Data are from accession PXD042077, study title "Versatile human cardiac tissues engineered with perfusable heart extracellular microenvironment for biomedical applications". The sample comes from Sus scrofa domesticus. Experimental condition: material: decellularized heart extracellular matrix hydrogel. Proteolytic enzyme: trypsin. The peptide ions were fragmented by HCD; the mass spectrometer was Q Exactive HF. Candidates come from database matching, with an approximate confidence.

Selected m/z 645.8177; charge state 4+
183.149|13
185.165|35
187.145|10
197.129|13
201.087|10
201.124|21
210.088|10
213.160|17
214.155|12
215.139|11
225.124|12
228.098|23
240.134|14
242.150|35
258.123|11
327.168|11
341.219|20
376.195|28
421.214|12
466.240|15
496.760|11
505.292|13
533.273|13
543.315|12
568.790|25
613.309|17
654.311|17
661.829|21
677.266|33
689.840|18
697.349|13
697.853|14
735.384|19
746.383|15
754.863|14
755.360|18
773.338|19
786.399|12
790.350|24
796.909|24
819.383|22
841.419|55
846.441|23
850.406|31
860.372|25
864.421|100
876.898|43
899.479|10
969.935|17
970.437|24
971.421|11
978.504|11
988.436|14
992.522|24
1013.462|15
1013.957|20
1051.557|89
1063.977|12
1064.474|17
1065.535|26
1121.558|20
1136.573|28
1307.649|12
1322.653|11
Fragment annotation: 505.29 y4, 735.38 y6, 850.41 y7, 978.50 y8, 1065.54 y9, 533.27 y9++, 1136.57 y10, 568.79 y10++, 1322.65 y11, 661.83 y11++, 697.35 y12++, 754.86 y13++, 819.38 y14++, 876.90 y15++, 969.94 y16++, 1013.46 y17++, 1063.98 y18++, 213.16 b2, 341.22 b3, 185.17 a2, 697.85 y12++ isotope, 755.36 y13++ isotope, 970.44 y16++ isotope, 1013.96 y17++ isotope, 1064.47 y18++ isotope
Ranked matches:
* VLQLTSWDEDAWASKDTEAMKR (99%)
Theoretical neutral mass: 2579.2326 Da
Explained intensity: 37%
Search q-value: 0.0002
Residues the ladder does not order: V1-L2, T17-E18, A19-R22